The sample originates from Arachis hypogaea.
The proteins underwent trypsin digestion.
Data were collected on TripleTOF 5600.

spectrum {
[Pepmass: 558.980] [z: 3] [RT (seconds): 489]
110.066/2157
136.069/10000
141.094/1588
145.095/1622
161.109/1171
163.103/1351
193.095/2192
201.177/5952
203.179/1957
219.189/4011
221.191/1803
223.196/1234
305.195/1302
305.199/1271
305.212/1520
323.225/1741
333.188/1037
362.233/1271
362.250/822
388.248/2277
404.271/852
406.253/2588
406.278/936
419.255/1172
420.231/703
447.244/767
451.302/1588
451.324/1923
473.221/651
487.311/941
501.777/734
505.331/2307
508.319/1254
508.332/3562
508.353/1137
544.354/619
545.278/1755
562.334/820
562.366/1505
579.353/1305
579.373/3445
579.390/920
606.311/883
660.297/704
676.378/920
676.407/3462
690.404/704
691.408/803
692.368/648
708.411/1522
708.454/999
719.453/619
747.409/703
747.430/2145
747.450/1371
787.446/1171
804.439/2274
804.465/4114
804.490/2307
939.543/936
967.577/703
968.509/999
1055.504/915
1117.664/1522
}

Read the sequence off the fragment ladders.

The precursor has m/z 558.980 and charge 3+, which gives a neutral mass of 1673.918 Da.

y ladder as read from the C-terminus, with water plus a proton (19.018) as the base:
y1 451.324: +432.306 = K(+304.21)
y2 508.332: +57.008 = G
y3 579.373: +71.041 = A
y4 708.411: +129.038 = E
Remainder from the last y ion to MH+: 966.51 = a gap, not read here

Reading from the N-terminal end, the b series starts at a proton (1.007):
b1 406.253: +405.246 = T with the terminal +304.21
b2 505.331: +99.078 = V
b3 562.334: +57.003 = G
b4 676.378: +114.044 = N
b5 747.430: +71.052 = A
b6 804.439: +57.009 = G

Between the cleavages of b 804.439 and y 708.411, by the precursor mass: 163.08 = Y

Matched peptide: [+304.2054]-TVGNAGYEAGK[+304.2054]. Calculated mass: 1673.920 Da.

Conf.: 99%
Matched peaks:
ion	m/z
whole tag	305.21
b1	406.25
y1	451.32
b2-H2O	487.31
b2	505.33
y2	508.33
b3	562.33
y3	579.37
b4	676.38
y4-H2O	690.40
y4	708.41
b5	747.43
b6	804.44